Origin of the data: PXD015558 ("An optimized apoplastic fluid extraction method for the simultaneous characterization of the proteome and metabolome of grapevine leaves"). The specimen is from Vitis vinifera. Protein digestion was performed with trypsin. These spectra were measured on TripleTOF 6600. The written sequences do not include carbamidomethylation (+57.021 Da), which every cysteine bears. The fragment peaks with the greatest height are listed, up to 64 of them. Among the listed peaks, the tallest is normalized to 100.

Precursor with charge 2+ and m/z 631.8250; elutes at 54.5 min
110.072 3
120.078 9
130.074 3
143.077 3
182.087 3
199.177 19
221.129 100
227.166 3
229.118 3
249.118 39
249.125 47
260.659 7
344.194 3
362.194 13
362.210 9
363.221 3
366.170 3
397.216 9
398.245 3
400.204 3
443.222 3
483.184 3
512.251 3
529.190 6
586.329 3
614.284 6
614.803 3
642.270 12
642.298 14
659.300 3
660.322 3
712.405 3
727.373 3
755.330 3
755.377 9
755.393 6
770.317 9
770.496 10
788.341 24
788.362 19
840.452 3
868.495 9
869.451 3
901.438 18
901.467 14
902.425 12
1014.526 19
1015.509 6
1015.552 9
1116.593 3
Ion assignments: y3 +HLQ 397.216 | y4 +D 512.251 | y5 +F 659.300 | y6 +E 788.362 | y7 +I 901.438 | y8 +L 1014.526 | b2 +TF 249.125 | b3 +L 362.210 | b9 1116.593 | y5-17 642.298 | b3-18 344.194 | b5-18 586.329 | a2 221.129 | Imm-H 110.072 | Imm-F 120.078
Best hit: TFLIEFDHLQ
How sure: 0.99
PTMs: none
Elemental formula: C60H87N13O17
Monoisotopic mass: 1261.6343 Da
Precursor error: +0.9 ppm
Matched intensity: 49%
Backbone bonds with an ion: 7 of 9
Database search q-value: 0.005
Peptide ends: one end was not made by the enzyme
Order taken from the database: T1-F2, H8-L9